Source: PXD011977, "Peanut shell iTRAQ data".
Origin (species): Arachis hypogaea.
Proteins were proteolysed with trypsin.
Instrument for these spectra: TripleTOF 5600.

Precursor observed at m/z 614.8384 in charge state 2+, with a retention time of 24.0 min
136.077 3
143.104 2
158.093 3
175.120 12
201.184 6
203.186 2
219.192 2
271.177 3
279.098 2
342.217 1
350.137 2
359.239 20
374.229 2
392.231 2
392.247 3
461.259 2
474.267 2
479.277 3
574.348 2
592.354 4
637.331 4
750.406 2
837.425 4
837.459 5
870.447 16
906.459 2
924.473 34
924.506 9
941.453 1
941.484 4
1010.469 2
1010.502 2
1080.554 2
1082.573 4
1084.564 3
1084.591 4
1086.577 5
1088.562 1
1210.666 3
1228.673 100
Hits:
  [+304.2054]-SSLYDALR - 99%
Modified residues: an iTRAQ 8-plex tag on the N-terminus
Monoisotopic mass: 1227.6766 Da
Share of listed intensity explained: 31%
Backbone bonds with an ion: 7 of 7
Source protein: Tyrosinase copper-binding domain-containing protein (Ahy_B03g063269, A0A444ZWU6)
Organism: Arachis hypogaea
Neutral mass: 1227.662 Da
Residues the ladder does not order: none
Fragment assignments: 359.239 y3 | 870.447 b5 | 175.120 y1 | 837.459 y7 | 941.484 b6 | 637.331 y5 | 592.354 b3 | 479.277 b2 | 392.247 b1 | 136.077 imm Y | 271.177 y2-NH3 | 158.093 y1-NH3 | 474.267 y4 | 750.406 y6 | 574.348 b3-H2O | 461.259 b2-H2O | 350.137 int YDA | 342.217 y3-NH3